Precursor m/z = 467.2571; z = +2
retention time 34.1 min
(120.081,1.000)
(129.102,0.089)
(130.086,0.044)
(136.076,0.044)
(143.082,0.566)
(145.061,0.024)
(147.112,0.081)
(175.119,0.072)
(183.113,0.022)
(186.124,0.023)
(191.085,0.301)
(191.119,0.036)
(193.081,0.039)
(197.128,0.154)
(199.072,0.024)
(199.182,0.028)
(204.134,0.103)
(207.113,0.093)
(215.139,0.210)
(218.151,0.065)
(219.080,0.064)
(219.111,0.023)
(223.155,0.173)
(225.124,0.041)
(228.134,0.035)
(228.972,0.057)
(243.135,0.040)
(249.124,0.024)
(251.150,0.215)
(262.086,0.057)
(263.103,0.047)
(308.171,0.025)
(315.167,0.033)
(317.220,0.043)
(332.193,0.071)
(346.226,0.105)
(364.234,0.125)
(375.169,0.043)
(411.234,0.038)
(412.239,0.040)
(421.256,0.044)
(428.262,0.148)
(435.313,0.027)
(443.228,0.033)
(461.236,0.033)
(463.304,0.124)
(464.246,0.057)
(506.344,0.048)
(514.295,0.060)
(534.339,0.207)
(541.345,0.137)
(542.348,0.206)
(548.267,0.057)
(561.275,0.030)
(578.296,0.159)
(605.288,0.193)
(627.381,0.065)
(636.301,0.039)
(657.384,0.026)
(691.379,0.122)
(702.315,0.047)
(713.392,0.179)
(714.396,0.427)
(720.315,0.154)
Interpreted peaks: {"y1": 147.112, "y2": 204.134, "y3": 317.220, "y5": 578.296, "y6": 691.379, "b2": 243.135, "y1-H2O": 129.102, "y1-NH3": 130.086, "y2-H2O": 186.124, "y5-CH4SO": 514.295, "y5-NH3": 561.275, "y6-CH4SO": 627.381, "b2-H2O": 225.124, "a2": 215.139}
Rank 1: ELLNM(+15.99)IGK - probable, 90%
Modified residues: oxidation on M5
Elemental formula: C40H72N10O13S
Share of listed intensity explained: 16%
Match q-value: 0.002
Precursor neutral mass: 932.500 Da
Looks chimeric with: HILVAFDGSENAK, charge 3, m/z 467.58; its peaks: y2 218.151, b2 251.150, y3 332.193, b3 364.234, y4 461.236, b4 463.304, b5 534.339, y5 548.267, y6 605.288, y7 720.315

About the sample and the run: Recorded for this sample: organism: Metallosphaera javensis; material: whole cells; treatment: none (host monoculture). The proteins were cleaved with trypsin. Spectra were acquired by HCD fragmentation; the instrument was Orbitrap Exploris 480.